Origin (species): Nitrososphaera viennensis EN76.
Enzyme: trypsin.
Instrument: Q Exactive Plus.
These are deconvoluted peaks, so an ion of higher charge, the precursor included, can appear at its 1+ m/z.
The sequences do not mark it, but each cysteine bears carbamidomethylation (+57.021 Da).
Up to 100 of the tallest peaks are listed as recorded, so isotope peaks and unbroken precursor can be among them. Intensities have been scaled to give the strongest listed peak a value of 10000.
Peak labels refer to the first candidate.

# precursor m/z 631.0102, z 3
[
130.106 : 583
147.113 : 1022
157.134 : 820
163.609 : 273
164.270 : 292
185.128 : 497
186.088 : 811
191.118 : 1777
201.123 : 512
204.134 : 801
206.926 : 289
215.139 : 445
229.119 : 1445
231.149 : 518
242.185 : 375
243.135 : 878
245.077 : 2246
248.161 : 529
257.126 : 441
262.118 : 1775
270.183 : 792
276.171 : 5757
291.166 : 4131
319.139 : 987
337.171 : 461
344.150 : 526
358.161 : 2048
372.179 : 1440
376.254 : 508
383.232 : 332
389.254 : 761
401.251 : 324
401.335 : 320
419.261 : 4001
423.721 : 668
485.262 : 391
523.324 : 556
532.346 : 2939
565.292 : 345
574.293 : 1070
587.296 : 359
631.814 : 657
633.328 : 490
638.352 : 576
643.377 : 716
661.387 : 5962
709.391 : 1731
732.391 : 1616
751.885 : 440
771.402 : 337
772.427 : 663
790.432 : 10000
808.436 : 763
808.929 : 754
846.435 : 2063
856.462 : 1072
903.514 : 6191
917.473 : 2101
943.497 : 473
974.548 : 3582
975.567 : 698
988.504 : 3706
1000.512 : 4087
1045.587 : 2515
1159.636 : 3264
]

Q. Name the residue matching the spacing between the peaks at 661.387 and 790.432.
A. The gap comes to 129.045. The residue that fits is glutamate (E), residue mass 129.043.

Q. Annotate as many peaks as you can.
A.
147.11,y1
204.13,y2
291.17,y3
419.26,y4
532.35,y5
661.39,y6
790.43,y7
903.51,y8
974.55,y9
1045.59,y10
1159.64,y11
751.89,y14++
808.44,y15++
276.17,b2
389.25,b3
633.33,b5
732.39,b6
846.44,b7
423.72,b7++
917.47,b8
988.50,b9
401.25,y4-H2O
643.38,y6-H2O
772.43,y7-H2O
157.13,internal-AL-CO
185.13,internal-AL
186.09,internal-NA
201.12,internal-LD-CO
215.14,internal-LE-CO
229.12,internal-LD
242.19,internal-KL
243.14,internal-LE
245.08,internal-DE
257.13,internal-NAA
358.16,internal-LDE
372.18,internal-LEE
485.26,internal-LEEL

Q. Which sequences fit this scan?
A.
1. FKLDEVNAALEELKSGK | 0.99

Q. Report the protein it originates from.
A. NAD-dependent alcohol dehydrogenase (adh2, A0A060HK42), residues 328 to 344.

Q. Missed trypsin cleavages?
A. Missed sites: 2, after K2 and K14.

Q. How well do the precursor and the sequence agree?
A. Theoretical m/z = 631.0106, thus error = -0.6 ppm.